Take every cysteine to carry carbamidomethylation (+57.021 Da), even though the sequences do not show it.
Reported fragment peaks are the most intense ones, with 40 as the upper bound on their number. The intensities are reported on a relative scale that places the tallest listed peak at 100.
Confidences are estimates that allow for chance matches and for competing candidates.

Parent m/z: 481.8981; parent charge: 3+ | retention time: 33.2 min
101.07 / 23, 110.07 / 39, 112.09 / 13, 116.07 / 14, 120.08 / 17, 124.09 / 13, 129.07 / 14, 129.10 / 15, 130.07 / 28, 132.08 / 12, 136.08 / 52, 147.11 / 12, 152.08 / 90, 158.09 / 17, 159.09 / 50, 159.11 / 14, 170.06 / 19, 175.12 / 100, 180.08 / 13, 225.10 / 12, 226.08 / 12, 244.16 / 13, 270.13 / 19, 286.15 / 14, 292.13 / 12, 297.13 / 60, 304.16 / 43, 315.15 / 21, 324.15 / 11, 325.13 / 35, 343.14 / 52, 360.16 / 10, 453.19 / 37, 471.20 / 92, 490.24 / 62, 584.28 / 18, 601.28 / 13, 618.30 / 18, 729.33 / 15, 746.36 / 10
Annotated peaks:
mz,ion
175.12,y1 +R
304.16,y2 +E
490.24,y3 +W
618.30,y4 +Q
746.36,y5 +Q
180.08,b1 +[Acetyl]-H
343.14,b2 +Y
471.20,b3 +Q
584.28,b4 +I
158.09,y1-NH3
286.15,y2-H2O
601.28,y4-NH3
729.33,y5-NH3
325.13,b2-H2O
453.19,b3-H2O
152.08,a1
315.15,a2
292.13,int. YQ
101.07,imm Q
110.07,imm H
112.09,imm R-NH3
136.08,imm Y
159.09,imm W
Best candidate: [Acetyl]-HYQINQQWER
Assignment confidence: 0.99
PTMs: acetylation on the N-terminus | Formula: C64H90N20O19 | Calculated mass: 1442.6691 Da | Error: +2.3 ppm | Protein: Fibronectin (FN1, P02751)

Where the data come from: Sample source (organism): Homo sapiens. For digestion, trypsin was used. Fragmentation mode: HCD.